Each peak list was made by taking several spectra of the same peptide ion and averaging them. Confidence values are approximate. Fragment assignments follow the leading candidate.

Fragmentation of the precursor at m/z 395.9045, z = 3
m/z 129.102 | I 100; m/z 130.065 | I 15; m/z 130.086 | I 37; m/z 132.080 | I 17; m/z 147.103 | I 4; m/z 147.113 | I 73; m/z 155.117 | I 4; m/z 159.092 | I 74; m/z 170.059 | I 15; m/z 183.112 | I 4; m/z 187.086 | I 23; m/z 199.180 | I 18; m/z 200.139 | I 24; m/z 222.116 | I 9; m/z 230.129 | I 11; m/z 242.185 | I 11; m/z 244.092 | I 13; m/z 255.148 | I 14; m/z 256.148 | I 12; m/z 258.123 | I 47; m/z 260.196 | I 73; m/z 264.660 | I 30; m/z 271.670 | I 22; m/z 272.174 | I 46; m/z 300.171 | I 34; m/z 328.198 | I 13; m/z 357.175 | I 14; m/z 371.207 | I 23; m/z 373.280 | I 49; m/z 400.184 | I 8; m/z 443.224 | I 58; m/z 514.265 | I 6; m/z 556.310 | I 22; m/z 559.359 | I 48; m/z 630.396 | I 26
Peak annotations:
129.10 → y1-H2O
130.09 → y1-NH3
147.11 → y1
159.09 → Imm-W
183.11 → b2-NH3
200.14 → b2
222.12 → b4^2
230.13 → int. AW-CO
242.19 → y2-H2O
244.09 → int. QD
258.12 → int. AW
260.20 → y2
271.67 → y4-NH3^2
272.17 → int. WL-CO
300.17 → int. WL
328.20 → b3
357.18 → int. QDL
371.21 → int. LAW
373.28 → y3
443.22 → b4
556.31 → b5
559.36 → y4
630.40 → y5
Sequences that fit: {"AKQDLAWLLK": 0.99}
Chemical formula: C56H92N14O14; Calculated mass: 1184.6917 Da; Explained intensity: 83%; Backbone bonds with an ion: 8 of 9; Order not shown by the fragments: A1-K2

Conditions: The sample material stems from Homo sapiens. The fragments were produced by HCD.